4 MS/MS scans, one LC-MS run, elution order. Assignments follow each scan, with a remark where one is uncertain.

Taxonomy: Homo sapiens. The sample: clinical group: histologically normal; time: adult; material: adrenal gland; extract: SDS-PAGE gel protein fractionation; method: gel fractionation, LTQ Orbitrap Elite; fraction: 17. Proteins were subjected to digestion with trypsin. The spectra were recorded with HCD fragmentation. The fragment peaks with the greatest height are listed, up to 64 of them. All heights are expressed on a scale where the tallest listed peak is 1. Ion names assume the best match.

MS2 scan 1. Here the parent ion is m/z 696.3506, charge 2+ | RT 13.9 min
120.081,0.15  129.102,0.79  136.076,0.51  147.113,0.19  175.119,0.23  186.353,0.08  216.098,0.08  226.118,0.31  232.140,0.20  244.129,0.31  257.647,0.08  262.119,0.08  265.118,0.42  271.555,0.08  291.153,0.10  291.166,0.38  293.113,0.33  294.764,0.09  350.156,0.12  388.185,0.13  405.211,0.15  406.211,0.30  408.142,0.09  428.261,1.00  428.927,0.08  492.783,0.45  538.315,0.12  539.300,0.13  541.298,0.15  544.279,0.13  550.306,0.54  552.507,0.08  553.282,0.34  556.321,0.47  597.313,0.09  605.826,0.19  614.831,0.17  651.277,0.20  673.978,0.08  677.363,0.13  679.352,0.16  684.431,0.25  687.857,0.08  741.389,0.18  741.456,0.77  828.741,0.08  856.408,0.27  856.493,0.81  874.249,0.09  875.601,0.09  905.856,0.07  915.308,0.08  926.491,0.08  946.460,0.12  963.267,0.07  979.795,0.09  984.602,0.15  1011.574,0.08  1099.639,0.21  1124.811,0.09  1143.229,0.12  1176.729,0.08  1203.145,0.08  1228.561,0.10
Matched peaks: {"y1": 175.119, "y2": 232.140, "y4": 428.261, "y5": 556.321, "y9 2+": 492.783, "b2": 293.113, "b3": 408.142, "a2": 265.118, "immonium Y": 136.076}
Best match: YEDKDGKQPVGR [55%]; alternatively YEDKN(+0.98)GKQPVGR [15%]

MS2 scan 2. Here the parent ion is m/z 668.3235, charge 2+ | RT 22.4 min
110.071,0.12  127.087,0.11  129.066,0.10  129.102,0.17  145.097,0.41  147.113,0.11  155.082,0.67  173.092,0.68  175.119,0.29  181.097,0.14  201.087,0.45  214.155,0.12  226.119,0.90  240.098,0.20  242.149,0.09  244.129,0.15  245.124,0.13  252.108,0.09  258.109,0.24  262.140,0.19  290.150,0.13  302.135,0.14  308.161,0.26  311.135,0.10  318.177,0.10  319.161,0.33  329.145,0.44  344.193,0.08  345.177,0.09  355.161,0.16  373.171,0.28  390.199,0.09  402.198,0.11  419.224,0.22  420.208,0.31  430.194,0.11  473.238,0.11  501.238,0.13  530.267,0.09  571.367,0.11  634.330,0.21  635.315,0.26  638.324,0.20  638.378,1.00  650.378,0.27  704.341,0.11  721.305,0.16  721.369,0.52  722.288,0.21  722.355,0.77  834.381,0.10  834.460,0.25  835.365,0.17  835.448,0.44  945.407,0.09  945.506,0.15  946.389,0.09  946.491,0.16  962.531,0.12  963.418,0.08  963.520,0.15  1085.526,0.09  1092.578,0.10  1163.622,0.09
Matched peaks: {"y1": 147.113, "y2": 262.140, "y3": 319.161, "y4": 420.208, "b2": 173.092, "b3": 244.129, "b4": 373.171, "y1-H2O": 129.102, "y3-NH3": 302.135, "y4-H2O": 402.198, "y9-H2O 2+": 473.238, "b2-H2O": 155.082, "b3-H2O": 226.119, "b4-H2O": 355.161, "a2": 145.097, "a4": 345.177, "internal-AEQ-H2O": 311.135, "internal-AEQ": 329.145, "internal-TAEQ": 430.194}
Best match: ATAEQISSQTGN(+0.98)K [95%]
Precursor error: +0.8 ppm
Cleavages seen: 7 of 12

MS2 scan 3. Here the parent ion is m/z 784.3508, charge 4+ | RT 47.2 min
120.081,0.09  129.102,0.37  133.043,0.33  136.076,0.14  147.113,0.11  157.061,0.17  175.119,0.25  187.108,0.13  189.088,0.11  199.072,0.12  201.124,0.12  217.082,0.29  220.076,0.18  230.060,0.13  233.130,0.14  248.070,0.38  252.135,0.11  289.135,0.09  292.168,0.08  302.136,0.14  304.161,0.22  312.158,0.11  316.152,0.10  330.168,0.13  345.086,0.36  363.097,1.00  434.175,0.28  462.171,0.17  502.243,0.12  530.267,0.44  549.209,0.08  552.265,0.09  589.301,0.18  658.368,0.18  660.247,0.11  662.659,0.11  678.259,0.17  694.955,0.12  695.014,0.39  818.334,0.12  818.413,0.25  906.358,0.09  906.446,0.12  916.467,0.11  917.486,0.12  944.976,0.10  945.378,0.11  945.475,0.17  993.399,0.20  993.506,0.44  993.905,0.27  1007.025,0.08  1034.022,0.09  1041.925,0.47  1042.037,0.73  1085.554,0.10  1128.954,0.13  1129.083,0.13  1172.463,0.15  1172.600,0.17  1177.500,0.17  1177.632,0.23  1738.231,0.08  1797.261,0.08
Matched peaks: {"y1": 175.119, "y2": 304.161, "b2": 248.070, "b3": 363.097, "b2-H2O": 230.060, "b3-H2O": 345.086, "a1": 133.043, "a2": 220.076, "internal-PPG": 252.135, "internal-SDV": 302.136, "internal-SEL-H2O": 312.158, "internal-VSE": 316.152, "internal-SEL": 330.168, "immonium Y": 136.076}
Best match: C(+57.02)SDVSELSSSPPGPYHQEPYVC(+57.02)KPEER [60%]

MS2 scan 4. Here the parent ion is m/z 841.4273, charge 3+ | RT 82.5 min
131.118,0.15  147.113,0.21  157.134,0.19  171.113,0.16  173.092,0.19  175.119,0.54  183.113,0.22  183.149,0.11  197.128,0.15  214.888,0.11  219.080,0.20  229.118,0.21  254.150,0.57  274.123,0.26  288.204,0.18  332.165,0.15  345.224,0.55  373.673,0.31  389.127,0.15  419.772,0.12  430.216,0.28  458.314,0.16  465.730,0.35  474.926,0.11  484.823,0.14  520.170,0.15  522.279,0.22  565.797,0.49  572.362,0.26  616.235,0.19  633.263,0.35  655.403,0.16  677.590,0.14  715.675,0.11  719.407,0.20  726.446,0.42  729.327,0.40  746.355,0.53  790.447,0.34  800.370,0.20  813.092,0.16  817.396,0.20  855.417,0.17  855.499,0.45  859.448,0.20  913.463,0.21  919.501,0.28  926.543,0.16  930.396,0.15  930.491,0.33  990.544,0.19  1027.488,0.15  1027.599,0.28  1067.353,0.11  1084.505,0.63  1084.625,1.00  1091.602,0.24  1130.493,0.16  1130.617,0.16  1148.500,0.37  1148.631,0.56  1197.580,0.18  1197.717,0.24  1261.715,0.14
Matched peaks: {"y1": 175.119, "y2": 288.204, "y3": 345.224, "y4": 458.314, "y5": 572.362, "b2": 274.123}
Best match: IC(+57.02)NNMLLAISMIGTAEAM(+15.99)NLGIR [55%]; alternatively IC(+57.02)NNMLLAISM(+15.99)IGTAEAMNLGIR [35%]